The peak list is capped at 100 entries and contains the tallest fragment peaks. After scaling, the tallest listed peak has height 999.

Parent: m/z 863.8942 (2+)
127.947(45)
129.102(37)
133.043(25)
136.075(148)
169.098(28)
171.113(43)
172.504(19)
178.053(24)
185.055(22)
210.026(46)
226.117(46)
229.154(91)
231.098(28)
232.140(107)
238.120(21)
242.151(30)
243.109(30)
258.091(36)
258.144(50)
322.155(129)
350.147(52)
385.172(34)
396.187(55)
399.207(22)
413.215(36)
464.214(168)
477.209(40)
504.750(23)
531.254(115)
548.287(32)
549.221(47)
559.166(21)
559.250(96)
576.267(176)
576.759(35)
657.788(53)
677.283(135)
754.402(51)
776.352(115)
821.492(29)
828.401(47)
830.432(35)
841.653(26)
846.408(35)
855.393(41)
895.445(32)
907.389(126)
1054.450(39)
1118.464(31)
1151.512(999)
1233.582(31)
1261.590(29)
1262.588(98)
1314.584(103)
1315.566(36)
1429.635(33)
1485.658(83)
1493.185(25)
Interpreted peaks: 232.140 = y2 +GR, 549.221 = y5 +SDD, 677.283 = y6 +Q, 776.352 = y7 +V, 907.389 = y8 +M, 1054.450 = y9 +F, 1151.512 = y10 +P, 1314.584 = y11 +Y, 657.788 = y11^2, 1485.658 = y13 +GN, 171.113 = b2 +VA, 242.151 = b3 +A, 413.215 = b5 +GN, 576.267 = b6 +Y, 396.187 = b5-NH3, 559.250 = b6-NH3, 855.393 = p-NH3^2, 243.109 = int. AGN, 136.075 = immonium Y
Match: VAAGNYPFMVQSDDGR
ID confidence: 0.99
Intensity explained: 59%; Bond coverage: 10 of 15; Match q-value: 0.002; Precursor neutral mass: 1725.774 Da; Order not shown by the fragments: V1-A2, G4-N5, S12-D14, G15-R16

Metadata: Experimental condition: organism: Tityus metuendus; material: crude soluble venom; extract: multi-enzymatic limited digestion (trypsin, Glu-C, chymotrypsin); method: nanoLC-MS/MS, Q Exactive Plus, positive mode, DDA Top12. MS2 fragmentation method: HCD.